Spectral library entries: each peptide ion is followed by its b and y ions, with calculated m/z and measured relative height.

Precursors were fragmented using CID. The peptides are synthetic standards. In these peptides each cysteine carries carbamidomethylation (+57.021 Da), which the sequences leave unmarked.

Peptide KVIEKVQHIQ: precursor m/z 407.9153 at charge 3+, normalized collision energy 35
[147.076, 7] [y1]
[228.171, 5] [b2]
[260.160, 5] [y2]
[263.143, 7] [y4^2]
[299.700, 7] [b5^2]
[312.677, 7] [y5^2]
[341.255, 14] [b3]
[349.234, 5] [b6^2]
[376.724, 41] [y6^2]
[397.219, 9] [y3]
[413.263, 2] [b7^2]
[441.246, 9] [y7^2]
[470.297, 9] [b4]
[497.788, 61] [y8^2]
[525.278, 16] [y4]
[538.335, 32] [b9^2]
[547.322, 100] [y9^2]
[697.461, 2] [b6]
[881.484, 2] [y7]

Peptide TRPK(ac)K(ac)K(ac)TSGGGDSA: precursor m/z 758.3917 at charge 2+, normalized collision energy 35
[258.156, 22] [b2]
[406.157, 4] [y5]
[463.178, 12] [y6]
[483.790, 1] [b7^2]
[525.314, 20] [b4]
[527.306, 3] [b8^2]
[550.210, 26] [y7]
[555.817, 3] [b9^2]
[584.328, 10] [b10^2]
[612.838, 14] [b11^2]
[651.258, 31] [y8]
[670.352, 77] [b12^2]
[695.420, 46] [b5]
[713.868, 100] [b13^2]
[821.364, 25] [y9]
[865.525, 56] [b6]
[966.573, 55] [b7]
[991.469, 14] [y10]
[1053.605, 34] [b8]
[1110.627, 16] [b9]
[1167.648, 11] [b10]
[1224.670, 4] [b11]
[1258.627, 75] [y12]
[1339.696, 2] [b12]

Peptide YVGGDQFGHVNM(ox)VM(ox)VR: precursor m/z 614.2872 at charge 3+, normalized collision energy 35
[263.139, 100] [b2]
[537.763, 20] [y9^2]
[675.326, 20] [y11^2]
[732.840, 40] [y12^2]
[761.350, 20] [y13^2]
[781.370, 40] [y6]
[839.395, 80] [y15^2]

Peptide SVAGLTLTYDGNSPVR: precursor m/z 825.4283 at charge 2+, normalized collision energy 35
[371.240, 16] [y3]
[428.250, 8] [b5]
[458.272, 23] [y4]
[529.298, 12] [b6]
[561.283, 1] [y10^2]
[572.315, 6] [y5]
[611.807, 5] [y11^2]
[629.337, 26] [y6]
[642.382, 14] [b7]
[668.349, 2] [y12^2]
[696.859, 10] [y13^2]
[732.378, 26] [y14^2]
[743.430, 18] [b8]
[744.363, 43] [y7]
[906.493, 9] [b9]
[907.427, 71] [y8]
[1008.474, 100] [y9]
[1021.520, 20] [b10]
[1078.542, 2] [b11]
[1121.559, 34] [y10]
[1192.584, 13] [b12]
[1222.606, 53] [y11]
[1279.616, 12] [b13]
[1335.690, 2] [y12]
[1392.712, 4] [y13]
[1463.749, 2] [y14]
[1475.738, 5] [b15]

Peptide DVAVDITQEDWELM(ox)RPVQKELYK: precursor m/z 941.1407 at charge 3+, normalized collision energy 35
[286.140, 7] [b3]
[310.176, 1] [y2]
[385.208, 5] [b4]
[423.260, 1] [y3]
[454.266, 2] [y7^2]
[500.235, 6] [b5]
[552.303, 2] [y4]
[580.843, 2] [y9^2]
[613.319, 6] [b6]
[654.361, 2] [y10^2]
[680.398, 2] [y5]
[710.903, 5] [y11^2]
[714.367, 5] [b7]
[775.424, 10] [y12^2]
[808.456, 5] [y6]
[842.425, 6] [b8]
[868.464, 26] [y13^2]
[907.525, 1] [y7]
[909.422, 17] [b15^2]
[925.977, 11] [y14^2]
[971.468, 3] [b9]
[990.498, 18] [y15^2]
[1004.578, 2] [y8]
[1007.483, 1] [b17^2]
[1054.528, 16] [y16^2]
[1086.495, 3] [b10]
[1105.052, 70] [y17^2]
[1160.679, 2] [y9]
[1161.594, 28] [y18^2]
[1200.081, 3] [b20^2]
[1219.107, 100] [y19^2]
[1256.623, 1] [b21^2]
[1268.641, 28] [y20^2]
[1272.574, 2] [b11]
[1307.714, 1] [y10]

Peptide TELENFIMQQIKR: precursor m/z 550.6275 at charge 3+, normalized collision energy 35
[231.098, 9] [b2]
[344.182, 1] [b3]
[402.231, 1] [y6^2]
[458.773, 5] [y7^2]
[532.308, 4] [y8^2]
[544.357, 3] [y4]
[589.329, 3] [y9^2]
[653.850, 11] [y10^2]
[710.392, 100] [y11^2]
[734.336, 2] [b6]
[774.914, 5] [y12^2]
[803.456, 3] [y6]
[916.540, 3] [y7]

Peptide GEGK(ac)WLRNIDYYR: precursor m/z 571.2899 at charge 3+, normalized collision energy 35
[187.071, 5] [b2]
[338.182, 3] [y2]
[357.184, 1] [b6^2]
[365.182, 1] [y5^2]
[414.198, 8] [b4]
[435.235, 10] [b7^2]
[492.257, 9] [b8^2]
[500.254, 28] [y7^2]
[501.246, 16] [y3]
[548.799, 43] [b9^2]
[556.796, 20] [y8^2]
[600.278, 3] [b5]
[606.312, 10] [b10^2]
[616.273, 63] [y4]
[649.836, 54] [y9^2]
[687.844, 2] [b11^2]
[713.362, 7] [b6]
[729.357, 5] [y5]
[734.888, 8] [y10^2]
[763.399, 100] [y11^2]
[843.400, 10] [y6]
[869.463, 2] [b7]
[983.506, 2] [b8]

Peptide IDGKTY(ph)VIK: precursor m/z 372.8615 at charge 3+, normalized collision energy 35
[229.118, 6] [b2]
[444.733, 46] [y7^2]
[502.247, 100] [y8^2]
[857.380, 1] [b7]